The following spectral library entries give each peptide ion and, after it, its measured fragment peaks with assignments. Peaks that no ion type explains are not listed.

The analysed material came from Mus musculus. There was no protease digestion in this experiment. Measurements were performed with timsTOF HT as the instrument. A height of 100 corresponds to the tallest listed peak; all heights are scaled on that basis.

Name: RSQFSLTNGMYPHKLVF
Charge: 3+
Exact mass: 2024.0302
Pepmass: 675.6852
|mz|norm. int.|Ion|
|---|---|---|
|370.729|16|y6++|
|401.714|11|b7-H2O++|
|410.721|15|b7++|
|496.253|23|b9++|
|506.326|9|y4+|
|575.369|19|int PHKLV|
|606.295|15|b5+|
|643.389|10|y5+|
|669.677|10|prec-H2O+++|
|670.012|16|prec-NH3+++|
|719.383|100|b6+|
|740.443|44|y6+|
|820.434|16|b7+|
|824.407|17|b14++|
|880.954|23|b15++|
|903.514|23|y7+|
|991.494|32|b9+|
|1122.537|12|b10+|
|1123.534|16|b10+ 13C|
Assignment confidence: secure

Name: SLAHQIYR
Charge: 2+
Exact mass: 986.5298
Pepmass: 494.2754
|mz|norm. int.|Ion|
|---|---|---|
|209.104|6|int AH|
|321.152|8|y2-NH3+|
|338.186|14|y2+|
|358.697|62|y5++|
|385.705|9|y6-NH3++|
|394.217|41|y6++|
|405.216|7|int QIY|
|409.217|6|b4+|
|450.751|15|y7++|
|451.265|62|y3+|
|519.268|7|b5-H2O+|
|537.283|22|b5+|
|579.328|90|y4+|
|650.365|5|b6+|
|716.384|43|y5+|
|787.423|100|y6+|
|813.430|8|b7+|
Assignment confidence: secure

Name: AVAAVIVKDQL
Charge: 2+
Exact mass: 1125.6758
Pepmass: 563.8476
|mz|norm. int.|Ion|
|---|---|---|
|260.160|7|y2+|
|343.201|8|int VKD|
|358.165|7|y3-NH3+|
|412.260|10|b5+|
|503.285|100|y4+|
|584.339|14|y5-H2O+|
|585.328|11|y5-NH3+|
|602.352|63|y5+|
|697.430|17|y6-H2O+|
|715.440|72|y6+|
|814.499|22|y7+|
|867.528|8|b9+|
|885.543|9|y8+|
|956.574|14|y9+|
Assignment confidence: secure